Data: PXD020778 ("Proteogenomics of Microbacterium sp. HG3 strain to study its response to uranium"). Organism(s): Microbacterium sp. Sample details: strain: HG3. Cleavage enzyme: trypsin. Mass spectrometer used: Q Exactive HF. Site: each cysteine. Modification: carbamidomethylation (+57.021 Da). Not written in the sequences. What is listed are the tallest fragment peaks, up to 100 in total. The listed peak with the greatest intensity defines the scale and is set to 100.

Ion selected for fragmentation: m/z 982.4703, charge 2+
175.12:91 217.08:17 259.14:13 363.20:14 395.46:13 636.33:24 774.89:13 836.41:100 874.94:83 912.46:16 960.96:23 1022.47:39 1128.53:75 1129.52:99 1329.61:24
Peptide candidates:
#1 TDAEAGQLRADAETTASTR, 90%
PTMs: none
Calculated monoisotopic mass: 1962.9243 Da
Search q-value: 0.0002
Precursor neutral mass: 1962.926 Da
Marked peaks: y1 (175.12) | b2 (217.08) | y2-NH3 (259.14) | y3 (363.20) | y6 (636.33) | y8 (836.41) | y10 (1022.47) | b11 (1128.53) | b11 isotope (1129.52)